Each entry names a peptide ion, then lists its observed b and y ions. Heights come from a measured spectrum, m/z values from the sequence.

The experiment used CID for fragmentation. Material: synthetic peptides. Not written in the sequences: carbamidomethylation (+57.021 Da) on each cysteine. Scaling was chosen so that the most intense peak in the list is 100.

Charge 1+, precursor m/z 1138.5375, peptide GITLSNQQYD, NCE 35
- 425.167 | 3.0 [y3]
- 472.277 | 1.0 [b5]
- 553.225 | 9.0 [y4]
- 586.320 | 3.0 [b6]
- 667.268 | 15.0 [y5]
- 714.378 | 23.0 [b7]
- 754.300 | 18.0 [y6]
- 842.437 | 51.0 [b8]
- 867.384 | 27.0 [y7]
- 968.432 | 47.0 [y8]
- 1005.500 | 100.0 [b9]
- 1081.516 | 1.0 [y9]

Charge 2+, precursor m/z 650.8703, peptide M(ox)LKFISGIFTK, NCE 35
- 248.160 | 9.0 [y2]
- 261.127 | 10.0 [b2]
- 325.191 | 3.0 [b5^2+]
- 326.687 | 1.0 [y6^2+]
- 383.229 | 2.0 [y7^2+]
- 389.222 | 9.0 [b3]
- 395.229 | 18.0 [y3]
- 397.217 | 2.0 [b7^2+]
- 453.760 | 2.0 [b8^2+]
- 456.763 | 2.0 [y8^2+]
- 508.313 | 5.0 [y4]
- 520.811 | 37.0 [y9^2+]
- 527.294 | 4.0 [b9^2+]
- 536.290 | 17.0 [b4]
- 565.334 | 14.0 [y5]
- 577.818 | 10.0 [b10^2+]
- 652.366 | 5.0 [y6]
- 736.406 | 4.0 [b6]
- 765.451 | 45.0 [y7]
- 793.428 | 10.0 [b7]
- 906.512 | 24.0 [b8]
- 912.519 | 100.0 [y8]
- 1040.614 | 32.0 [y9]
- 1053.580 | 14.0 [b9]
- 1153.698 | 8.0 [y10]
- 1154.628 | 13.0 [b10]

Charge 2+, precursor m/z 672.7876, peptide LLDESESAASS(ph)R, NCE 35
- 227.175 | 32.0 [b2]
- 342.117 | 46.0 [y2]
- 429.149 | 40.0 [y3]
- 471.245 | 32.0 [b4]
- 500.186 | 78.0 [y4]
- 502.190 | 7.0 [y9^2+]
- 558.277 | 29.0 [b5]
- 559.703 | 17.0 [y10^2+]
- 571.224 | 50.0 [y5]
- 616.246 | 29.0 [y11^2+]
- 658.256 | 100.0 [y6]
- 687.320 | 27.0 [b6]
- 774.352 | 25.0 [b7]
- 787.298 | 24.0 [y7]
- 845.389 | 26.0 [b8]
- 874.330 | 67.0 [y8]
- 916.426 | 45.0 [b9]
- 1003.458 | 41.0 [b10]
- 1118.400 | 98.0 [y10]
- 1170.456 | 7.0 [b11]
- 1231.484 | 3.0 [y11]

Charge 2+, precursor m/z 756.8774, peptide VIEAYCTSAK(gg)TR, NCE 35
- 213.160 | 2.0 [b2]
- 276.167 | 20.0 [y2]
- 342.202 | 16.0 [b3]
- 413.239 | 18.0 [b4]
- 469.230 | 4.0 [y7^2+]
- 518.305 | 48.0 [y3]
- 550.761 | 13.0 [y8^2+]
- 576.303 | 19.0 [b5]
- 586.280 | 16.0 [y9^2+]
- 589.342 | 40.0 [y4]
- 619.298 | 3.0 [b10^2+]
- 650.801 | 79.0 [y10^2+]
- 669.822 | 1.0 [b11^2+]
- 676.374 | 55.0 [y5]
- 707.343 | 9.0 [y11^2+]
- 736.333 | 15.0 [b6]
- 777.421 | 65.0 [y6]
- 837.381 | 8.0 [b7]
- 924.413 | 4.0 [b8]
- 937.452 | 100.0 [y7]
- 995.450 | 8.0 [b9]
- 1100.515 | 64.0 [y8]
- 1171.552 | 31.0 [y9]
- 1237.588 | 19.0 [b10]
- 1300.595 | 19.0 [y10]
- 1338.636 | 6.0 [b11]

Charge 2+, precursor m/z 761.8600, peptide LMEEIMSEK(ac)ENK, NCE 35
- 245.132 | 5.0 [b2]
- 261.156 | 7.0 [y2]
- 374.174 | 6.0 [b3]
- 390.198 | 14.0 [y3]
- 503.217 | 24.0 [b4]
- 510.755 | 1.0 [y8^2+]
- 560.304 | 27.0 [y4]
- 616.301 | 38.0 [b5]
- 631.786 | 1.0 [b10^2+]
- 639.798 | 10.0 [y10^2+]
- 688.807 | 2.0 [b11^2+]
- 689.346 | 19.0 [y5]
- 705.318 | 5.0 [y11^2+]
- 747.342 | 56.0 [b6]
- 776.378 | 81.0 [y6]
- 834.374 | 12.0 [b7]
- 907.419 | 100.0 [y7]
- 963.416 | 17.0 [b8]
- 1020.503 | 38.0 [y8]
- 1133.522 | 22.0 [b9]
- 1149.546 | 17.0 [y9]
- 1262.564 | 16.0 [b10]
- 1278.588 | 25.0 [y10]
- 1376.607 | 9.0 [b11]

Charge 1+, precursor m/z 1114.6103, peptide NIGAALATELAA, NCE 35
- 540.314 | 4.0 [b6]
- 575.304 | 1.0 [y6]
- 611.351 | 4.0 [b7]
- 688.388 | 2.0 [y7]
- 712.399 | 6.0 [b8]
- 759.425 | 2.0 [y8]
- 841.441 | 21.0 [b9]
- 887.483 | 2.0 [y10]
- 954.525 | 67.0 [b10]
- 1025.563 | 100.0 [b11]

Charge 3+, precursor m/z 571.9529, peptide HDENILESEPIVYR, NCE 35
- 324.197 | 34.0 [y5^2+]
- 338.182 | 6.0 [y2]
- 361.677 | 13.0 [b6^2+]
- 426.198 | 38.0 [b7^2+]
- 432.235 | 3.0 [y7^2+]
- 437.251 | 7.0 [y3]
- 469.714 | 4.0 [b8^2+]
- 496.179 | 3.0 [b4]
- 534.236 | 11.0 [b9^2+]
- 550.335 | 4.0 [y4]
- 553.298 | 3.0 [y9^2+]
- 609.263 | 22.0 [b5]
- 609.840 | 7.0 [y10^2+]
- 639.304 | 2.0 [b11^2+]
- 647.388 | 100.0 [y5]
- 688.838 | 5.0 [b12^2+]
- 722.347 | 15.0 [b6]
- 770.370 | 3.0 [b13^2+]
- 776.430 | 4.0 [y6]
- 851.389 | 21.0 [b7]
- 863.462 | 8.0 [y7]
- 938.421 | 3.0 [b8]
- 992.505 | 6.0 [y8]
- 1067.464 | 13.0 [b9]

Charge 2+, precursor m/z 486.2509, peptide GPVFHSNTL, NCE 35
- 155.081 | 17.9 [b2]
- 233.150 | 38.8 [y2]
- 254.150 | 23.9 [b3]
- 286.145 | 1.5 [y5^2+]
- 347.193 | 6.0 [y3]
- 370.180 | 3.0 [b7^2+]
- 401.218 | 13.4 [b4]
- 409.214 | 7.5 [y7^2+]
- 420.704 | 100.0 [b8^2+]
- 434.225 | 9.0 [y4]
- 457.740 | 14.9 [y8^2+]
- 538.277 | 41.8 [b5]
- 571.283 | 26.9 [y5]
- 625.309 | 9.0 [b6]
- 718.352 | 77.6 [y6]
- 739.352 | 50.7 [b7]
- 817.420 | 38.8 [y7]
- 840.400 | 83.6 [b8]